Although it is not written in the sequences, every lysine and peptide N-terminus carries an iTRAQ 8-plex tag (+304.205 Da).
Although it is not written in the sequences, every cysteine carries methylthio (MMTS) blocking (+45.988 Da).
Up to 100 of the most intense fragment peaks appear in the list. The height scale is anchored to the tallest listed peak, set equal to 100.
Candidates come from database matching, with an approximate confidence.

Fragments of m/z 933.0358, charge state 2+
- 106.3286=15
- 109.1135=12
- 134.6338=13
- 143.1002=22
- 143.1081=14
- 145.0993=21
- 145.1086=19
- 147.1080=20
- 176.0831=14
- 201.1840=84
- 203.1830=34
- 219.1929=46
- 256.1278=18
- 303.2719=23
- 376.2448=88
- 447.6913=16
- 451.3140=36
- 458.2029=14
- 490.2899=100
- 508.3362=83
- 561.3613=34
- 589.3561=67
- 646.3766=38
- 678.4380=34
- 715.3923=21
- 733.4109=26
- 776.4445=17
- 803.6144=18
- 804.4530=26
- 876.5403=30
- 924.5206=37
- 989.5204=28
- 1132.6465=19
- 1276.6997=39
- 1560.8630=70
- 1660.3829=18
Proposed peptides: {"ANVGSAQGPTGLGK": "confident"}
Elemental formula: C66[13C]14H137N23[15N]2O25
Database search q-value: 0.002
Protein's organism: Triticum aestivum
Precursor neutral mass: 1864.057 Da
Specificity: one end was not made by the enzyme
Stretches of unproven order: Q7-G8, P9-T10, G11-L12
What each peak is:
- 451.3140: y1
- 508.3362: y2
- 678.4380: y4
- 876.5403: y6
- 1132.6465: y9
- 1276.6997: y11
- 376.2448: b1
- 490.2899: b2
- 589.3561: b3
- 646.3766: b4
- 733.4109: b5
- 804.4530: b6
- 989.5204: b8
- 715.3923: b5-H2O
- 561.3613: a3
- 776.4445: a6
- 924.5206: p-NH3++
- 256.1278: internal-GPT

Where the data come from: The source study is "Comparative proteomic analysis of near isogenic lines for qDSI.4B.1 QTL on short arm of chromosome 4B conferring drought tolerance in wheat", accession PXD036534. Origin (species): Triticum aestivum. Conditions of this sample: strain: near-isogenic line pair qDSI.4B.1-8; material: flag leaf; time: 7 days after anthesis; fraction: 8. For digestion, trypsin was used. Instrument for these spectra: Q Exactive HF.